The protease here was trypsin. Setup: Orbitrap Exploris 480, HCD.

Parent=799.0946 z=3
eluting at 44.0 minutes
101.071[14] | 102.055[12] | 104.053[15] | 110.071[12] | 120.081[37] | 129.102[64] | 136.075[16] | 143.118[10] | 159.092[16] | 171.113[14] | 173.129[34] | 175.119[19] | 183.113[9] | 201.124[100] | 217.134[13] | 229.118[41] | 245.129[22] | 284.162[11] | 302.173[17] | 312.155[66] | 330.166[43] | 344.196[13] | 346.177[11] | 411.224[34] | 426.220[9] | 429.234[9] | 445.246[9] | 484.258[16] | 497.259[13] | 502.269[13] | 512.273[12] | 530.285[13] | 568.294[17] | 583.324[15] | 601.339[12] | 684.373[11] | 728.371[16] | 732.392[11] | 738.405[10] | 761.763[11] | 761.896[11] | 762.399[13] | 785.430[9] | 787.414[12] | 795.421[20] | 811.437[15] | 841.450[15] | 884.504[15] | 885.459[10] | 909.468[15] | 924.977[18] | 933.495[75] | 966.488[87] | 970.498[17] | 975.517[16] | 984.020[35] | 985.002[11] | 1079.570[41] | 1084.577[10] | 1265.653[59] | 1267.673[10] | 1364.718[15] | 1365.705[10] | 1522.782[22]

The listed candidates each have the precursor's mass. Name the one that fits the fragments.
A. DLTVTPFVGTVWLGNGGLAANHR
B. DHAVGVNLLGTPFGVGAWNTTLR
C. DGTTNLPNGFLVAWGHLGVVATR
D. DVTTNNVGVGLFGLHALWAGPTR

Result: A, DLTVTPFVGTVWLGNGGLAANHR.

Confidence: very high
Annotation:
mz,ion
175.119,y1
426.220,y3
497.259,y4
568.294,y5
738.405,y7
795.421,y8
909.468,y9
966.488,y10
1079.570,y11
1265.653,y12
1364.718,y13
1522.782,y15
761.896,y15 2+
811.437,y16 2+
933.495,y18 2+
984.020,y19 2+
229.118,b2
330.166,b3
429.234,b4
530.285,b5
924.977,y18-NH3 2+
312.155,b3-H2O
411.224,b4-H2O
512.273,b5-H2O
201.124,a2
302.173,a3
143.118,int LG-CO
171.113,int LG
217.134,int PF-CO
245.129,int PF
344.196,int PFV
346.177,int TPF
445.246,int VTPF
502.269,int PFVGT
601.339,int PFVGTV
110.071,imm. H
120.081,imm. F
159.092,imm. W
762.399,y15 2+ isotope